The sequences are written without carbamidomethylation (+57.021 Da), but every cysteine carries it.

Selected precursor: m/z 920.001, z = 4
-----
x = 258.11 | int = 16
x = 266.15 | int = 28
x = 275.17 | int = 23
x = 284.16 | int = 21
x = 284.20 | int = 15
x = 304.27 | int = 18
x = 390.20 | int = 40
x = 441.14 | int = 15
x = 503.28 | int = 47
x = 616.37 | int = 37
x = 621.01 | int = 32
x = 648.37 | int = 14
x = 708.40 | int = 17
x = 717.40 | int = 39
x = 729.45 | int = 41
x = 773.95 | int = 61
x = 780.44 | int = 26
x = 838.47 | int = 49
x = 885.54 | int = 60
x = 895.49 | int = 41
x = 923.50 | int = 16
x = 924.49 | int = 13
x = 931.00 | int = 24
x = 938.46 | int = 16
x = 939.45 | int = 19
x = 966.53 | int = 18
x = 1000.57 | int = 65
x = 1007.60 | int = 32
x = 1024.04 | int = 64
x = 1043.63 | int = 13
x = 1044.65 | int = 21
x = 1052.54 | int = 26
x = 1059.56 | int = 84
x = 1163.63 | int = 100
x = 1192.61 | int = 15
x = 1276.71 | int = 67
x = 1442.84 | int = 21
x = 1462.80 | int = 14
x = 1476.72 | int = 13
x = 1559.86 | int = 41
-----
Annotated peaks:
258.11,int(AAD)
266.15,int(PSV-H2O)
275.17,y3
284.16,int(PSV)
390.20,y4
503.28,y5
616.37,y6
621.01,b17 3+
708.40,b13-H2O 2+
717.40,b13 2+
729.45,y7
773.95,b14 2+
780.44,y15 2+
838.47,b15 2+
885.54,y9
895.49,b16 2+
931.00,b17 2+
966.53,b18 2+
1000.57,y10
1007.60,b9
1024.04,b19 2+
1059.56,b20 2+
1163.63,y11
1192.61,b23-NH3 2+
1276.71,y12
1462.80,y14
1559.86,y15
Putative IDs:
  KDTVLTVLHPDTIIENAADAPSVLYDGVLILDAGK: confident
PTMs: none
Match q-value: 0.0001
From protein: Anamorsin homolog (TGGT1_216900, S7ULY0)
Organism: Toxoplasma gondii
Measured neutral mass: 3675.975 Da

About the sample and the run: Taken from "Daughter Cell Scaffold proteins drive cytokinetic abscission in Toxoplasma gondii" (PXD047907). Sample source (organism): Toxoplasma gondii GT1. The sample: material: tachyzoites. The digesting enzyme was trypsin. These spectra were measured on Q Exactive.